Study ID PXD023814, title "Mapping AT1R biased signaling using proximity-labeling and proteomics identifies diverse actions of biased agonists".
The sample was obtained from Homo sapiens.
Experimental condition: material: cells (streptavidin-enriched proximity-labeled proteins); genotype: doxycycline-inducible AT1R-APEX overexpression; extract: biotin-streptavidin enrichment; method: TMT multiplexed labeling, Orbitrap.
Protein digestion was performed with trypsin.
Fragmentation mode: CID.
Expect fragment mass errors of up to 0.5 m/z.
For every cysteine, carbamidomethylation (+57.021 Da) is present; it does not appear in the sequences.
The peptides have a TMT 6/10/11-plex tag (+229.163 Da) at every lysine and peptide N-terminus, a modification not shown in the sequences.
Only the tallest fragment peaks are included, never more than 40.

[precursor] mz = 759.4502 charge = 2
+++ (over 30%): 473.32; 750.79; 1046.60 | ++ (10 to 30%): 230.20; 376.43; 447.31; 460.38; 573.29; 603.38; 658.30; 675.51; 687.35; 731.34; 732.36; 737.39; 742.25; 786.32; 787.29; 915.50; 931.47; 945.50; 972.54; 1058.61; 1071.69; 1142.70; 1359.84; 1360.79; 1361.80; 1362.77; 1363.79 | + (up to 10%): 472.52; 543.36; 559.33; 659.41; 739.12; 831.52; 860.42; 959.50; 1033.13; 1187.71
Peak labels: y1+ at 376.43; y2+ at 447.31; b2+ at 460.38; y7++ at 473.32; b3+ at 573.29; y4+ at 603.38; b4+ at 687.35; y5+ at 732.36; p-H2O++ at 750.79; b5+ at 786.32; y6+ at 831.52; b6+ at 915.50; y7+ at 945.50; b7+ at 972.54; y8+ at 1058.61; b8+ at 1071.69; b9+ at 1142.70; y9+ at 1187.71
Possible sequences: {"TEINVEGVAK": "firm"}
Monoisotopic mass: 1516.8867 Da; Precursor error: -0.5 ppm; Explained intensity: 56%; Protein: Cordon-bleu protein-like 1 (COBLL1, Q53SF7); Residues: 542-551; Organism: Homo sapiens